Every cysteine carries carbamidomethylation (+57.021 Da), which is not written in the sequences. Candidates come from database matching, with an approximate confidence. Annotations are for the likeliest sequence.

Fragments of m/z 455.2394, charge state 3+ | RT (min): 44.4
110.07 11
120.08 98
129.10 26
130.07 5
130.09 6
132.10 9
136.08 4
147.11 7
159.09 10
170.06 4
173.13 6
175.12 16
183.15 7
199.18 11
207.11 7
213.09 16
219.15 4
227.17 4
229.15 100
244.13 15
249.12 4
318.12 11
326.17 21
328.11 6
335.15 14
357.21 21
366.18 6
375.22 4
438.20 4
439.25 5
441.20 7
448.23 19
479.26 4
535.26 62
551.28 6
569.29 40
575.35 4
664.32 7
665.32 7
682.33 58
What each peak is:
175.12 y1 +R
335.15 y2 +C
448.23 y3 +L
535.26 y4 +S
682.33 y5 +F
244.13 b2 +KD
569.29 b5 +PDL
318.12 y2-NH3
664.32 y5-H2O
438.20 b4-H2O
551.28 b5-H2O
199.18 int LL-CO
213.09 int DP
227.17 int LL
326.17 int PDL
328.11 int DPD
439.25 int PDLL
441.20 int DPDL
120.08 imm F
Best candidate: KDPDLLFSLCR
Chance of being right: 0.99
Modifications: only the fixed ones; Formula: C60H98N16O18S; Mass error: -0.1 ppm; Intensity explained: 62%; Backbone bonds with an ion: 7 of 10; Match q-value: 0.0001; From protein: Myosin-D (Q9XYF6); Residues: 44-54; Species: Toxoplasma gondii; Neutral mass: 1362.696 Da

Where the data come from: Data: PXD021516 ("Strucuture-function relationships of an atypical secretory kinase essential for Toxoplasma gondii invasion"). Taxon: Toxoplasma gondii GT1. Toxoplasma gondii tachyzoites with the rhoptry kinase RON13 knocked down were compared with parental parasites. RON4 was immunoprecipitated and analysed by mass spectrometry to study the RON complex. The study aims to show how RON13 affects phosphorylation and invasion. The digestion used trypsin. Data were collected on Q Exactive Plus.